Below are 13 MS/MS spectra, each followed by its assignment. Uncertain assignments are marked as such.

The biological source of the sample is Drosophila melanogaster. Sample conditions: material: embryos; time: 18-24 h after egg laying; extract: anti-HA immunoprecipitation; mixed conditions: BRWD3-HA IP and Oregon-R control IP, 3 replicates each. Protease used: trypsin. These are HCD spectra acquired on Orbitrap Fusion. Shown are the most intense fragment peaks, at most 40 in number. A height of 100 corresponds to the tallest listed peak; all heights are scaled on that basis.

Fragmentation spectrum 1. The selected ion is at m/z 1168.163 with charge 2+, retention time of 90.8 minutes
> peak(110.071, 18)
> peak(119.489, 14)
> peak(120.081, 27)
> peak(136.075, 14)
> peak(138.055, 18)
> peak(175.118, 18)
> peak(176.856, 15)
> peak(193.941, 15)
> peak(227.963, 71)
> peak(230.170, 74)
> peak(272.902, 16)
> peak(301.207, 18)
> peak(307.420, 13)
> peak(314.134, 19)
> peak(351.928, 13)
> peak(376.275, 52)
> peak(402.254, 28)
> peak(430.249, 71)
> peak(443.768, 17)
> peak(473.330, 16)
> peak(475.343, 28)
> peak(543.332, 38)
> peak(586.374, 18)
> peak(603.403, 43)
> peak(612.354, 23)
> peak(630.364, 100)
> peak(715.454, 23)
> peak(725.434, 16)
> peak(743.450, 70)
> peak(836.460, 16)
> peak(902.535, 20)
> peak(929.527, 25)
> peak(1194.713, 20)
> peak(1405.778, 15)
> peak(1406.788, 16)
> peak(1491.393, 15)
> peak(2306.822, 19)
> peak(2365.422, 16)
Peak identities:
mz,ion
136.08,imm. Y
230.17,tag ion
301.21,b1
314.13,int. PDT
376.28,y1
402.25,a2
430.25,b2
475.34,y2
543.33,b3
586.37,y3-17
603.40,y3
612.35,b4-18
630.36,b4
715.45,a5
725.43,b5-18
743.45,b5
929.53,b6
1405.78,y10
1406.79,y10 M+1
First choice: [TMT6plex]-AELSLWPDTVYNIQVK[TMT6plex] isolated at M+1 [99%]

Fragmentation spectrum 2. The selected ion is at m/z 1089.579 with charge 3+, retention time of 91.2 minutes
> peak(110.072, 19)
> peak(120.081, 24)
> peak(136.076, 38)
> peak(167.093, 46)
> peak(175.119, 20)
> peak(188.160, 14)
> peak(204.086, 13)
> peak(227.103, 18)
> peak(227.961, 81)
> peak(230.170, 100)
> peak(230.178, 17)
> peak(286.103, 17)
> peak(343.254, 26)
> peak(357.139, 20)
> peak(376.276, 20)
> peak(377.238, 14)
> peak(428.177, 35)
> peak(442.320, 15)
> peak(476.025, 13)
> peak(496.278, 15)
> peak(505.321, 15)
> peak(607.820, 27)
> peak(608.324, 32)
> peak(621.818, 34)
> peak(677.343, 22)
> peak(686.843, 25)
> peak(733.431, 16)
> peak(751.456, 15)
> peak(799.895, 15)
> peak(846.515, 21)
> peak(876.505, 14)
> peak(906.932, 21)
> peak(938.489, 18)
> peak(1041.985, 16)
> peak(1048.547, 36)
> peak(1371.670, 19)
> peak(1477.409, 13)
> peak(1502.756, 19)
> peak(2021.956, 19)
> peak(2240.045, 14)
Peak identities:
mz,ion
110.07,imm. H
120.08,imm. F
230.17,tag ion
343.25,b1
376.28,y1
442.32,b2
496.28,int. PGDII
505.32,y2
621.82,b9^2
677.34,b10-18^2
733.43,y4
846.52,y5
876.51,b6
906.93,b14^2
1048.55,b8
1371.67,b10
First choice: [TMT6plex]-IVFTGEGDH[Carbamidomethyl]EPESQPGDIIILLDEK[TMT6plex] [40%]; alternatively none of these [60%]

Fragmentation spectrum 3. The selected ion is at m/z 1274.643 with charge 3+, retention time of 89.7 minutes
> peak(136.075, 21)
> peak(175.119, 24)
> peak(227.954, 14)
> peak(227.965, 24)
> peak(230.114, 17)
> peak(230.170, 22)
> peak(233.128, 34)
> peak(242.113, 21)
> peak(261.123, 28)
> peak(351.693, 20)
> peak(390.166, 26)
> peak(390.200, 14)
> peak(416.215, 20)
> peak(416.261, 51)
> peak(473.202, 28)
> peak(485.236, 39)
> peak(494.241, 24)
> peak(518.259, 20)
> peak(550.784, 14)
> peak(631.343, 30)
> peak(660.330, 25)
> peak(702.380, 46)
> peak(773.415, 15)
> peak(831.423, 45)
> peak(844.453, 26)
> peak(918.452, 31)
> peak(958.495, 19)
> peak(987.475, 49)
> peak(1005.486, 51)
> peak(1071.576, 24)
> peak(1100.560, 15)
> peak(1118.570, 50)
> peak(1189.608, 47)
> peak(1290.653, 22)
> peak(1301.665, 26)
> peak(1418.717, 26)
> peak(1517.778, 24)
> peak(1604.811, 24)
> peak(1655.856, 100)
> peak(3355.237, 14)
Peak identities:
mz,ion
136.08,imm. Y
175.12,y1
230.11,int. TQ
230.17,tag ion
233.13,int. PY-28
242.11,int. PGS
261.12,int. PY
390.17,int. PYE
390.20,b1
416.22,int. TQVS
416.26,y3
518.26,b2
631.34,b3
660.33,y5
702.38,b4
773.42,y6
831.42,b5
844.45,y7
918.45,b6
958.50,y8
987.48,b7-18
1005.49,b7
1071.58,y9
1100.56,b8-18
1118.57,b8
1189.61,b9
1290.65,b10
1301.67,y11
1418.72,b11
1517.78,b12
1604.81,b13
1655.86,y15
First choice: [TMT6plex]-C[Carbamidomethyl]QLAESSLATQVSPYETAPGSLTELNAIEDQLR isolated at M+1 [99%]

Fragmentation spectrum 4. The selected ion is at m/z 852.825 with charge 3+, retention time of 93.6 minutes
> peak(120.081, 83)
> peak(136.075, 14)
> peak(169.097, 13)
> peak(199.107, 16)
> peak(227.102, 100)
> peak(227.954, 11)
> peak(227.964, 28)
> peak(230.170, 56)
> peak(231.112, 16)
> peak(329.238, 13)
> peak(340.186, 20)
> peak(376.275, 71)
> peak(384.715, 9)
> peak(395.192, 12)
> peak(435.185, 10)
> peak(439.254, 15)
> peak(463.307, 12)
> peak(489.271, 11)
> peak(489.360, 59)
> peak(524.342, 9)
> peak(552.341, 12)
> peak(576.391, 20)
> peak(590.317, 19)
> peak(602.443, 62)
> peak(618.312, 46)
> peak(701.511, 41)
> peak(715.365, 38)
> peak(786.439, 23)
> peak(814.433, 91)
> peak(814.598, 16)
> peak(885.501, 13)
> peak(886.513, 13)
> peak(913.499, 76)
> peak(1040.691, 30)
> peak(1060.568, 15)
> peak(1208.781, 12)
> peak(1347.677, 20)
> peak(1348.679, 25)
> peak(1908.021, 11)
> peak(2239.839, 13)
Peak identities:
mz,ion
120.08,imm. F
169.10,int. PA
199.11,int. EP-28
227.10,int. EP
230.17,tag ion
329.24,b1
340.19,int. PEI
376.28,y1
395.19,int. PAPE
435.19,int. FTAD
439.25,int. PEIV
489.27,b2
489.36,y2
552.34,int. PEIVL
590.32,a3
602.44,y3
618.31,b3
701.51,y4
715.37,b4
786.44,a5
814.43,b5
814.60,y5
885.50,a6
913.50,b6
1040.69,y7
1060.57,b7
1208.78,y9
1347.68,b10
1348.68,b10 M+1
First choice: [TMT6plex]-VC[Carbamidomethyl]EPVVFTADPAPEIVLLK[TMT6plex] isolated at M+1 [99%]

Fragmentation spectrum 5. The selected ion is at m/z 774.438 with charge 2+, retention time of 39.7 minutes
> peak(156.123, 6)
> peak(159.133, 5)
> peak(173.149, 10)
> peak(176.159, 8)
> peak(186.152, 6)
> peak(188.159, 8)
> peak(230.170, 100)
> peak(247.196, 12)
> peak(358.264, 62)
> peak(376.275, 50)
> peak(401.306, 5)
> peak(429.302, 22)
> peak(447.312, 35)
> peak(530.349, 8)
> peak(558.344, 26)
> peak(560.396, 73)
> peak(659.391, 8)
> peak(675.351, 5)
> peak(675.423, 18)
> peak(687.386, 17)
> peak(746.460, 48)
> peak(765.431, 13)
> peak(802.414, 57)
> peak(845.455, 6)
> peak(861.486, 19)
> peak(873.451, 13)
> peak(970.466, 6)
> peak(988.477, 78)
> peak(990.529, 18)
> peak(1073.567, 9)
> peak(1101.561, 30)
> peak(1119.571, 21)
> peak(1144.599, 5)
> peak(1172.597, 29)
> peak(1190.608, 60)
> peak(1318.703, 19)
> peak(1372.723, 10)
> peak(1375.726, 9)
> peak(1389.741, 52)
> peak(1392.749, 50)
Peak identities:
mz,ion
230.17,tag ion
358.26,y1-18
376.28,y1
401.31,a2
429.30,b2
447.31,y2
530.35,a3
558.34,b3
560.40,y3
659.39,a4
675.42,y4
687.39,b4
746.46,y5
765.43,parent-18^2
802.41,b5
845.46,a6
861.49,y6
873.45,b6
970.47,b7-18
988.48,b7
990.53,y7
1073.57,a8
1101.56,b8
1119.57,y8
1144.60,a9
1172.60,b9
1190.61,y9
First choice: K[TMT6plex]AEEDADLAK[TMT6plex] [80%]; alternatively [TMT6plex]-KAEEDADLAK[TMT6plex] [20%]
The fragments leave the site open.

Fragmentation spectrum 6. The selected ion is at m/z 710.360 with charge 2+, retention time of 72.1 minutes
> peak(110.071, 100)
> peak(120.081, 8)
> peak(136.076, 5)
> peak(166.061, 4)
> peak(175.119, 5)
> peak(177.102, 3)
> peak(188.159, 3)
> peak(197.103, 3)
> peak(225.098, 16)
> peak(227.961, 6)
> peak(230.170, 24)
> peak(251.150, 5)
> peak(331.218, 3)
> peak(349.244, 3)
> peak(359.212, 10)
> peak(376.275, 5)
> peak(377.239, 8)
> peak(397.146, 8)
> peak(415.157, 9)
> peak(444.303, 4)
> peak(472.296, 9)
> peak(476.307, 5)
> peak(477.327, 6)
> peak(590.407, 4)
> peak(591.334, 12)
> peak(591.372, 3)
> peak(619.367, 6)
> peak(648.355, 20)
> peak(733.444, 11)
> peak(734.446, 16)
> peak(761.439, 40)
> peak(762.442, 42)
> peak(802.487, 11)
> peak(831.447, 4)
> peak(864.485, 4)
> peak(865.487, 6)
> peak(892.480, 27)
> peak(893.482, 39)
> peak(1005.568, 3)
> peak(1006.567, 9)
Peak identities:
mz,ion
110.07,imm. H
120.08,imm. F
197.10,int. HS-28
225.10,int. HS
230.17,tag ion
251.15,int. IH
349.24,a1
377.24,b1
397.15,y4-18
415.16,y4
476.31,b2
591.33,b3
648.36,b4
733.44,a5
761.44,b5
864.49,a6
892.48,b6
1005.57,b7
First choice: [TMT6plex]-FVDGLMIHSGD [99%]

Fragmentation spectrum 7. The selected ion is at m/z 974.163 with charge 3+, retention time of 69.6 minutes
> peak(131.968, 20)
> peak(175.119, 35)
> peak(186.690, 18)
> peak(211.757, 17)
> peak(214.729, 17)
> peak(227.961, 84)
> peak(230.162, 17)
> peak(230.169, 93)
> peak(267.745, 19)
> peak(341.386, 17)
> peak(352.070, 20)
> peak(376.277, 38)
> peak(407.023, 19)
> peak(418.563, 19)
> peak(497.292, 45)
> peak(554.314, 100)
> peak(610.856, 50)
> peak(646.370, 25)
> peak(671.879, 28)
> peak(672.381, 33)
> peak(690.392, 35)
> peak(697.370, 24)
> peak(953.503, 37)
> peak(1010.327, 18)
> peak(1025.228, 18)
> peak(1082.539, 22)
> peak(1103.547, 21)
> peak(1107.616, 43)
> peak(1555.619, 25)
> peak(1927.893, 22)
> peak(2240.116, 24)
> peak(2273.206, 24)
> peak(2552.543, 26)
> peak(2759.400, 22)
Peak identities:
mz,ion
175.12,y1
230.17,tag ion
497.29,b4^2
554.31,b5^2
610.86,b6^2
646.37,b7^2
953.50,y9
1082.54,y10
1103.55,b16-18^2
1107.62,b5
First choice: [TMT6plex]-K[TMT6plex]YNENIASSENEESGLSSFLSR isolated at M+1 [90%]

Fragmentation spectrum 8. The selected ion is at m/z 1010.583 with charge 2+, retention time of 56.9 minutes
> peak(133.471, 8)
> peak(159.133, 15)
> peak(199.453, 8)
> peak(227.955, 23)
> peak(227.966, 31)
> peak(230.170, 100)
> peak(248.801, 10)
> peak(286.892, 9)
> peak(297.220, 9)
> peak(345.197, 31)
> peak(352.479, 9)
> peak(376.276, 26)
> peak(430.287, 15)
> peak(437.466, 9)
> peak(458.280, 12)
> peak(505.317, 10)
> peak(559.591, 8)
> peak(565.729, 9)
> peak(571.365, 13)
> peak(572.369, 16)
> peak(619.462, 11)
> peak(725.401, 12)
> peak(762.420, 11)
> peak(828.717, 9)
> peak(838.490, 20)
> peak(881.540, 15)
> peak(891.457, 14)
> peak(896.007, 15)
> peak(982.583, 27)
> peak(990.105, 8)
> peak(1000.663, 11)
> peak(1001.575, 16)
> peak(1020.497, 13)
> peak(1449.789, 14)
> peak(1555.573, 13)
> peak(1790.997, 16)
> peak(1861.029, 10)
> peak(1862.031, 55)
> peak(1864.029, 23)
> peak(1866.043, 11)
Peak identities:
mz,ion
230.17,tag ion
345.20,b1
376.28,y1
430.29,a2
458.28,b2
505.32,y2
571.37,b3
572.37,b3 M+1
762.42,y5
891.46,y6
1001.58,parent-17^2
1020.50,y7
First choice: [TMT6plex]-DLLAK[TMT6plex]EEGAEEK[TMT6plex] isolated at M+1 [99%]

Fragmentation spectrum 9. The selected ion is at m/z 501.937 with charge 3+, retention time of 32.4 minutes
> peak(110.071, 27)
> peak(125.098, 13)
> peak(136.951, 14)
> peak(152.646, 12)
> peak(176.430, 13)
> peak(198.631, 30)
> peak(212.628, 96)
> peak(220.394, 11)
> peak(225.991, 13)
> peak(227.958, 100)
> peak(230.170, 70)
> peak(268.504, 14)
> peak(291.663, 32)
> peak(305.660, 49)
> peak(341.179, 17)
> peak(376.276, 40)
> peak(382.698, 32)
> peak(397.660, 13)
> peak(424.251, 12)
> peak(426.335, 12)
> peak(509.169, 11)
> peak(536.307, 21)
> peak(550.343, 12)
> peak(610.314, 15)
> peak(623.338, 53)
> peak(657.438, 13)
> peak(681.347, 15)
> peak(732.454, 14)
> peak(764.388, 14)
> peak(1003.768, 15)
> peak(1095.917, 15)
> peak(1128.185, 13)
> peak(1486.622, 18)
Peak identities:
mz,ion
110.07,imm. H
212.63,b1^2
230.17,tag ion
305.66,b3^2
341.18,b4^2
376.28,y1
382.70,b5-18^2
424.25,b1
536.31,y2
610.31,b3
623.34,y3
681.35,b4
764.39,b5-18
First choice: [TMT6plex]-H[Carbamidomethyl]GEATVSC[Carbamidomethyl]K[TMT6plex] [65%]; alternatively [TMT6plex]-HGE[Carbamidomethyl]ATVSC[Carbamidomethyl]K[TMT6plex] [10%]; alternatively none of these [25%]
The fragments leave the site open.

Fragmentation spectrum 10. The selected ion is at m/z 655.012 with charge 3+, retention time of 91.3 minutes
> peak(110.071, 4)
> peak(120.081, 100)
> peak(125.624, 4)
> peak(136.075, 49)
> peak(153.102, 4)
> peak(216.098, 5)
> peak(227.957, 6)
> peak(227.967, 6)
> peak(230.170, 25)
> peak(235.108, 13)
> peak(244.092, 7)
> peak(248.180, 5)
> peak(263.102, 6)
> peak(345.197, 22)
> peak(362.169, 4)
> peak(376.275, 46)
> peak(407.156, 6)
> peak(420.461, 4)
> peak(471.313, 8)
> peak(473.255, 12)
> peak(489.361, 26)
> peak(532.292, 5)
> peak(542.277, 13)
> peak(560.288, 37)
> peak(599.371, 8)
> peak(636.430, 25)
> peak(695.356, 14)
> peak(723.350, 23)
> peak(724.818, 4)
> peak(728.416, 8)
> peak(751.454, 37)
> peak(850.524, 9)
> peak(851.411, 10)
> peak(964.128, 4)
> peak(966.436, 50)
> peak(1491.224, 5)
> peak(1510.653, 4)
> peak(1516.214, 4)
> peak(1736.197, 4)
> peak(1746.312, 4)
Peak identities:
mz,ion
120.08,imm. F
136.08,imm. Y
216.10,int. GAS
230.17,tag ion
235.11,int. DF-28
244.09,int. QD
263.10,int. DF
345.20,b1
362.17,int. DFV
376.28,y1
407.16,int. YQD
473.26,b3
489.36,y2
532.29,a4
542.28,b4-18
560.29,b4
636.43,y3
695.36,a5
723.35,b5
751.45,y4
850.52,y5
851.41,b6
966.44,b7
First choice: [TMT6plex]-N[Deamidated]GASYQDFVDFLK[TMT6plex] [99%]

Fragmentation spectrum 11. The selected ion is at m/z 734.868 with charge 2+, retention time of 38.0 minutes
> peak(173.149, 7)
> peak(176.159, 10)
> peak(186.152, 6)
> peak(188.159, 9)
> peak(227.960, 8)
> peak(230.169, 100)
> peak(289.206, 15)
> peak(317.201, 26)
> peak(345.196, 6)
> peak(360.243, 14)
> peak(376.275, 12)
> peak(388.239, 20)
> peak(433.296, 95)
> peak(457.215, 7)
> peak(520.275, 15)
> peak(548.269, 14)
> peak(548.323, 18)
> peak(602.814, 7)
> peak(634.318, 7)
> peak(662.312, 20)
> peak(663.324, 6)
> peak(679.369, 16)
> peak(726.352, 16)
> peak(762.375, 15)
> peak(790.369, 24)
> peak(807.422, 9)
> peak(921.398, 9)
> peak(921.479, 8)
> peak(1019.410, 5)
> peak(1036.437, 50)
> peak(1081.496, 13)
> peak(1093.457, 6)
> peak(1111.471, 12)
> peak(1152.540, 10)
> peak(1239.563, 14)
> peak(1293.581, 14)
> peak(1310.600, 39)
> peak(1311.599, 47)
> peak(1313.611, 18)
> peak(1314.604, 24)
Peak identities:
mz,ion
230.17,tag ion
289.21,a1
317.20,b1
360.24,a2
376.28,y1
388.24,b2
433.30,y2
520.28,a3
548.27,b3
548.32,y3
634.32,a4
662.31,b4
679.37,y4
726.35,parent-17^2
762.38,a5
790.37,b5
807.42,y5
1019.41,b7-17
1036.44,b7
1081.50,y7
1093.46,b8
1152.54,y8
First choice: [TMT6plex]-SAC[Carbamidomethyl]NQMDGK[TMT6plex] [99%]

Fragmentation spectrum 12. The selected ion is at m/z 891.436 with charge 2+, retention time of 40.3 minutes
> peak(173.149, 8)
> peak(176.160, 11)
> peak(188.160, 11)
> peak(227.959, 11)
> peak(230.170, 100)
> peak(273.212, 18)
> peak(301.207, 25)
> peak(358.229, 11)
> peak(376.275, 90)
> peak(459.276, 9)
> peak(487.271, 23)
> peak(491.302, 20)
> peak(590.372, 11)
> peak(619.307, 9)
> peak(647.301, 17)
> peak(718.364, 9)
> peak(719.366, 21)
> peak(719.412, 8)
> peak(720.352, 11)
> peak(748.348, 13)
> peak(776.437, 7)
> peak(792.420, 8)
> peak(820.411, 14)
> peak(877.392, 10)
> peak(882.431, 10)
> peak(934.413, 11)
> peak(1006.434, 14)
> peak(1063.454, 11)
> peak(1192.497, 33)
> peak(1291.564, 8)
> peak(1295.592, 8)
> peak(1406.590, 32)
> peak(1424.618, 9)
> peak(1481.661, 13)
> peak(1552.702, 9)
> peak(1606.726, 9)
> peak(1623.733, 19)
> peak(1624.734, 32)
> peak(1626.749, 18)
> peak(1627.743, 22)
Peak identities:
mz,ion
230.17,tag ion
273.21,a1
301.21,b1
358.23,b2
376.28,y1
459.28,a3
487.27,b3
491.30,y2
590.37,y3
619.31,a4
647.30,b4
719.41,y4
720.35,a5
748.35,b5
877.39,b6
882.43,parent-18^2
1063.45,b7
1192.50,b8
1291.56,b9
1295.59,y8
1406.59,b10
1481.66,y10
First choice: [TMT6plex]-AGEC[Carbamidomethyl]TEE[Carbamidomethyl]EVDK[TMT6plex] [25%]; alternatively [TMT6plex]-AGEC[Carbamidomethyl]TE[Carbamidomethyl]EEVDK[TMT6plex] [25%]; alternatively [TMT6plex]-AGEC[Carbamidomethyl]TEEE[Carbamidomethyl]VDK[TMT6plex] [20%]; alternatively none of these [30%]
The fragments leave the site open.

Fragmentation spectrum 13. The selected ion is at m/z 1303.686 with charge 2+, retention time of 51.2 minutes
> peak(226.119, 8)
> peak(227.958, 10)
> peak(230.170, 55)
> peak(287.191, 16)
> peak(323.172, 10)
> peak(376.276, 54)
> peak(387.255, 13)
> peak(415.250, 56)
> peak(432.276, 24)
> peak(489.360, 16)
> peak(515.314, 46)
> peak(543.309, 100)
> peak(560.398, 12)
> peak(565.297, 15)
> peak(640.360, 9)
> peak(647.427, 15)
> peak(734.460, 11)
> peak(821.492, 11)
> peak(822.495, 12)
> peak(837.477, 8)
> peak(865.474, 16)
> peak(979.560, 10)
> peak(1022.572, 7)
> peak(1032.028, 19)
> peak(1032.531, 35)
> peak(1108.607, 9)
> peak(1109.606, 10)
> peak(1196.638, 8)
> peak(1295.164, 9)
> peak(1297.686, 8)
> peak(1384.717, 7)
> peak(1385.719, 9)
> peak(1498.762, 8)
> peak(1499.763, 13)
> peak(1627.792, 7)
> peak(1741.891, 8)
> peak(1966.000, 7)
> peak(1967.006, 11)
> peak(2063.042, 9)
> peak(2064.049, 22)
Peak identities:
mz,ion
226.12,int. QP
230.17,tag ion
287.19,b1
323.17,int. QPP
376.28,y1
387.26,a2
415.25,b2
489.36,y2
515.31,a3
543.31,b3
560.40,y3
565.30,int. PPQLE
640.36,b4
647.43,y4
734.46,y5
821.49,y6
822.50,y6 M+1
837.48,a6
865.47,b6
1032.03,y18^2
1032.53,y18^2 M+1
1108.61,y9
1109.61,y9 M+1
1498.76,y13
1499.76,y13 M+1
1627.79,y14
1966.00,y17
1967.01,y17 M+1
2063.04,y18
2064.05,y18 M+1
First choice: [TMT6plex]-GQQPPQLEN[Deamidated]STSSAESSSALK[TMT6plex] isolated at M+1 [65%]; alternatively [TMT6plex]-GQQPPQLENSTSSAESSSALK[TMT6plex] isolated at M+2 [25%]
A deamidated peptide is hard to tell from a heavier isotope of the unmodified one.